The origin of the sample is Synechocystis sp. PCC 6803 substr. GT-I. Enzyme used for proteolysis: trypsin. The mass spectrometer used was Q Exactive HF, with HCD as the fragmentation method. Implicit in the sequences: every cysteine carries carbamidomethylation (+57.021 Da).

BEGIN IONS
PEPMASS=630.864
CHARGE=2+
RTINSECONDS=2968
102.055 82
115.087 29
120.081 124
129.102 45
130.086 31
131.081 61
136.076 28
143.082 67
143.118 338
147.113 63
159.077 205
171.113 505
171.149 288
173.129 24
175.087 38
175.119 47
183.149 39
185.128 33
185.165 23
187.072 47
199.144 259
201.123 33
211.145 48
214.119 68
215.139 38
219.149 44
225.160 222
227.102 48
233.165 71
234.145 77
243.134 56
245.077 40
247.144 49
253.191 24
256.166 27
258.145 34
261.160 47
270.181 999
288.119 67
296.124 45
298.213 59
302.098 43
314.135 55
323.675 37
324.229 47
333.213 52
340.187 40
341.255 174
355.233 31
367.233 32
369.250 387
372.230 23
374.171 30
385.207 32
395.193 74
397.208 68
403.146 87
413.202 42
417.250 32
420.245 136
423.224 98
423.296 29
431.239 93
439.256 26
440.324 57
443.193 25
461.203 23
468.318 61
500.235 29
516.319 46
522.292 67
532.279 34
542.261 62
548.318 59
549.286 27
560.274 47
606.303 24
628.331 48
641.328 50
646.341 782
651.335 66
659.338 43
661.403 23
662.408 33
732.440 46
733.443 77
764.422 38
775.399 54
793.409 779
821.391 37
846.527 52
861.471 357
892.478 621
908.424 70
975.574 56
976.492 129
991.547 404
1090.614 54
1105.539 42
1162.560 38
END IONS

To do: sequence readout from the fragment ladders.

Taking the precursor at m/z 630.864 with its charge of 2+, we get a neutral mass of 1259.713 Da.

Stepping through the y ions from the C-terminus, beginning from water plus a proton (19.018):
y1 147.113: +128.095 = K
y2 234.145: +87.032 = S
y3 333.213: +99.068 = V
y4 420.245: +87.032 = S
y5 549.286: +129.041 = E
y6 646.341: +97.055 = P
y7 793.409: +147.068 = F
y8 892.478: +99.069 = V
y9 991.547: +99.069 = V
y10 1090.614: +99.067 = V
MH+ minus the last y ion: 170.11 = a gap that fits A + V, or G + L/I (order open)

With a proton (1.007) as the starting point, the b ladder from the N-terminus reads:
b2 171.113: +170.106 = a gap that fits A + V, or G + L/I (order open)
b3 270.181: +99.068 = V
b4 369.250: +99.069 = V
b5 468.318: +99.068 = V

So far the sequence reads [gap 170.106]VVVFPESVSK, with masses in place of the unread parts.

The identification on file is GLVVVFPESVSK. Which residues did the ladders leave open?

GL accounts for the 170.106 gap (calc. 170.106).
The whole peptide comes to 1259.713 Da, against 1259.713 measured.

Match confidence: near certain
Fragment assignments: 147.113 y1, 234.145 y2, 333.213 y3, 420.245 y4, 549.286 y5, 646.341 y6, 323.675 y6^2+, 793.409 y7, 397.208 y7^2+, 892.478 y8, 991.547 y9, 1090.614 y10, 171.113 b2, 270.181 b3, 369.250 b4, 468.318 b5, 129.102 y1-H2O, 130.086 y1-NH3, 628.331 y6-H2O, 775.399 y7-H2O, 143.118 a2, 341.255 a4, 440.324 a5, 171.149 int(VV-CO), 199.144 int(VV), 219.149 int(VF-CO), 227.102 int(PE), 247.144 int(VF), 296.124 int(PES-H2O), 298.213 int(VVV), 314.135 int(PES), 374.171 int(FPE), 413.202 int(PESV), 461.203 int(FPES), 500.235 int(PESVS), 102.055 immonium E, 120.081 immonium F